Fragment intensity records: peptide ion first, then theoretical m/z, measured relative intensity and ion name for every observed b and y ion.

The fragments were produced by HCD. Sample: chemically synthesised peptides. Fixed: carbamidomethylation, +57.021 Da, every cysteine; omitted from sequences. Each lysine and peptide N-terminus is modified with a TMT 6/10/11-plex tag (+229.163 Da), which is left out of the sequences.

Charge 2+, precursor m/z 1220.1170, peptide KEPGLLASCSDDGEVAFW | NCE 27
205.097; 5 y1
352.166; 8 y2
423.203; 1 y3
522.271; 2 y4
587.428; 6 b1
707.910; 2 b9++
708.335; 1 y6
716.471; 17 b2
751.426; 2 b10++
808.940; 21 b11++
823.362; 1 y7
866.453; 49 b12++
870.545; 1 b4
894.964; 5 b13++
959.485; 62 b14++
983.629; 5 b5
1009.019; 71 b15++
1044.538; 100 b16++
1096.713; 7 b6
1118.072; 64 b17++
1167.750; 9 b7
1254.782; 3 b8
1616.872; 2 b11
1731.899; 1 b12

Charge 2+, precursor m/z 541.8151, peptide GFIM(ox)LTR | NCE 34
175.119; 100 y1
276.167; 7 y2
287.192; 13 b1
389.251; 9 y3
434.260; 24 b2
547.344; 42 b3
649.370; 3 y5
694.380; 25 b4
807.464; 11 b5
908.511; 7 b6

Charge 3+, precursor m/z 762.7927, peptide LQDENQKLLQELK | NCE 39
343.254; 60 b1
376.276; 100 y1
471.313; 30 b2
489.360; 57 y2
586.340; 97 b3
618.402; 44 y3
657.875; 83 b7++
665.447; 14 y7++
714.417; 60 b8++
715.382; 27 b4
746.461; 64 y4
770.959; 41 b9++
786.498; 15 y9++
829.425; 20 b5
834.988; 26 b10++
851.019; 38 y10++
859.545; 49 y5
899.509; 43 b11++
908.533; 12 y11++
956.051; 15 b12++
957.484; 23 b6
972.629; 33 y6

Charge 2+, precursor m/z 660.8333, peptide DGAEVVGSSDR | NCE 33
175.119; 100 y1
290.146; 3 y2
345.197; 38 b1
377.178; 3 y3
402.219; 6 b2
464.210; 2 y4
473.256; 9 b3
521.231; 9 y5
602.298; 22 b4
620.300; 6 y6
701.367; 18 b5
719.368; 8 y7
800.435; 11 b6
848.411; 2 y8
857.457; 4 b7
919.448; 2 y9
944.489; 3 b8
976.469; 13 y10
1031.521; 1 b9
1146.548; 14 b10

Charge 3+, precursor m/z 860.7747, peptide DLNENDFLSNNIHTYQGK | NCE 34
345.197; 16 b1
376.276; 32 y1
433.297; 48 y2
458.281; 12 b2
481.766; 34 y6++
561.356; 47 y3
572.324; 18 b3
695.867; 11 y10++
701.367; 16 b4
724.419; 65 y4
815.410; 14 b5
825.467; 100 y5
825.944; 14 y12++
878.429; 21 b13++
930.437; 75 b6
962.526; 59 y6
1077.505; 47 b7
1190.589; 28 b8
1505.707; 13 b11
1618.791; 12 b12

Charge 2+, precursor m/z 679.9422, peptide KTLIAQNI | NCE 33
132.102; 3 y1
246.145; 18 y2
374.203; 5 y3
445.241; 3 y4
457.826; 58 b4++
493.344; 56 b5++
557.373; 100 b6++
587.428; 9 b1
614.395; 90 b7++
688.476; 6 b2
801.560; 13 b3
914.644; 20 b4
985.681; 15 b5
1113.740; 10 b6
1227.782; 1 b7

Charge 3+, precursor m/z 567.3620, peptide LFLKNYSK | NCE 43
343.254; 100 b1
376.276; 44 y1
463.308; 55 y2
480.836; 18 b4++
490.323; 65 b2
537.857; 20 b5++
549.340; 18 y5++
603.407; 26 b3
605.882; 31 y6++
619.389; 7 b6++
626.371; 31 y3
662.905; 6 b7++
679.416; 40 y7++
740.414; 43 y4
960.665; 2 b4
1074.708; 2 b5
1097.672; 2 y5
1210.756; 2 y6
1357.824; 2 y7

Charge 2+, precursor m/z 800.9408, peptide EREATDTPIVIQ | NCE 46
147.076; 95 y1
260.160; 16 y2
359.213; 18 b1
466.238; 100 b6++
472.313; 2 y4
515.314; 11 b2
516.762; 12 b7++
565.288; 20 b8++
644.357; 6 b3
671.364; 8 b10++
715.394; 5 b4
816.441; 13 b5
931.468; 87 b6
1032.516; 10 b7
1129.569; 3 b8
1242.669; 2 y11

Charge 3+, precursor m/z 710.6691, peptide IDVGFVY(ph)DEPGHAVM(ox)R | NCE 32
175.119; 12 y1
315.163; 21 y5++
322.154; 6 y2
343.254; 8 b1
343.674; 7 y6++
392.200; 100 y7++
421.223; 8 y3
456.721; 8 y8++
458.281; 22 b2
492.260; 21 y4
514.235; 5 y9++
557.350; 14 b3
614.371; 47 b4
629.319; 7 y5
635.750; 8 y10++
685.284; 5 y11++
686.340; 12 y6
758.818; 3 y12++
761.440; 85 b5
783.393; 43 y7
787.329; 2 y13++
819.874; 11 b12++
836.863; 2 y14++
855.392; 7 b13++
860.508; 40 b6
904.927; 5 b14++
912.436; 5 y8
978.444; 2 b15++
1027.463; 7 y9
1103.538; 6 b7
1218.565; 26 b8
1270.492; 6 y10
1347.607; 28 b9
1369.561; 1 y11
1501.681; 3 b11

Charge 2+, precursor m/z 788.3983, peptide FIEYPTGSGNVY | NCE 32
182.081; 3 y1
281.150; 4 y2
377.239; 7 b1
490.323; 9 b2
596.267; 2 y6
619.365; 50 b3
782.429; 100 b4
794.368; 3 y8
879.481; 3 b5
980.529; 26 b6
1037.551; 12 b7
1124.583; 8 b8
1181.604; 10 b9
1295.647; 24 b10

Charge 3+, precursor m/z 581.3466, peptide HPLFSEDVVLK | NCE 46
184.118; 2 b1++
232.645; 5 b2++
289.187; 10 b3++
362.721; 4 b4++
367.229; 100 b1
376.276; 50 y1
406.237; 4 b5++
464.282; 10 b2
489.360; 50 y2
528.272; 3 b7++
577.366; 27 b3
588.428; 21 y3
687.497; 3 y4
724.434; 5 b4
802.524; 2 y5
811.466; 1 b5
940.509; 1 b6
1055.536; 9 b7

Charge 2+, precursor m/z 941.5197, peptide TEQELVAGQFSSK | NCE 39
331.218; 31 b1
376.276; 39 y1
460.260; 49 b2
463.308; 35 y2
550.340; 39 y3
588.319; 37 b3
697.408; 33 y4
717.362; 100 b4
825.467; 10 y5
830.446; 83 b5
882.488; 43 y6
929.514; 58 b6
953.525; 53 y7
1000.551; 27 b7
1052.594; 22 y8
1057.573; 11 b8
1165.678; 14 y9
1185.631; 13 b9
1294.720; 6 y10
1332.700; 4 b10
1419.732; 3 b11
1422.779; 4 y11
1506.764; 1 b12
1551.822; 2 y12

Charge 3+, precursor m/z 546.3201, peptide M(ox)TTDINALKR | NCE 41
175.119; 44 y1
266.692; 1 y2++
323.234; 3 y3++
358.753; 7 y4++
377.206; 2 b1
415.774; 5 y5++
472.316; 100 y6++
478.253; 1 b2
529.830; 18 y7++
532.377; 1 y2
580.353; 68 y8++
630.877; 22 y9++
645.461; 2 y3
694.328; 12 b4
716.498; 4 y4
807.412; 2 b5
830.541; 8 y5
921.455; 2 b6
943.625; 4 y6
1058.652; 5 y7
1159.700; 2 y8